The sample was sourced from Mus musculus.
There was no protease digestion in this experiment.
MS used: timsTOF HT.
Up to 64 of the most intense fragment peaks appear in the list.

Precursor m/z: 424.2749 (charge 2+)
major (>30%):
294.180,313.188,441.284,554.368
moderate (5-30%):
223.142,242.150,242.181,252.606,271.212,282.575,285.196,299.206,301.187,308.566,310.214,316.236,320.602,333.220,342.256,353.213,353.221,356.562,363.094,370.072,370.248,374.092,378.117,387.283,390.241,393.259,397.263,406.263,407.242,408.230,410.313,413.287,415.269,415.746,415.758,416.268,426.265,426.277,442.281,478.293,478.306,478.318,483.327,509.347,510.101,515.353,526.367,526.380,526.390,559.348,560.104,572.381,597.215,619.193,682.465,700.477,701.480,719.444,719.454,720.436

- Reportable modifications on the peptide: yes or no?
  Nope.

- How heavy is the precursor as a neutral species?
  846.535 Da, found by subtracting 1.00728 from the m/z and multiplying the difference by 2.

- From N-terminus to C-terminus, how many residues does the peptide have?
  It has 8 residues.

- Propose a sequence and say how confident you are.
  KGLAALKF (confidence 95%)

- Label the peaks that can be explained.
  * 294.18 = y2
* 478.31 = y4
* 719.44 = y7
* 299.21 = b3
* 370.25 = b4
* 441.28 = b5
* 554.37 = b6
* 682.47 = b7
* 390.24 = y3-NH3
* 353.22 = b4-NH3
* 333.22 = b7-NH3 2+
* 271.21 = a3
* 413.29 = a5
* 415.27 = parent-H2O 2+
* 415.76 = parent-NH3 2+
* 242.15 = internal GLA
* 313.19 = internal GLAA

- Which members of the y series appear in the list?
  y2, y4 and y7.

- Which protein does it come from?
  Trifunctional purine biosynthetic protein adenosine-3 (Gart, Q64737), residues 405 to 412.

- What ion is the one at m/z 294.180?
  m/z 294.180 is identified as y2, representing the last 2 residues (KF), charge 1+.

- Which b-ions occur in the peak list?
  b3, b4, b5, b6 and b7.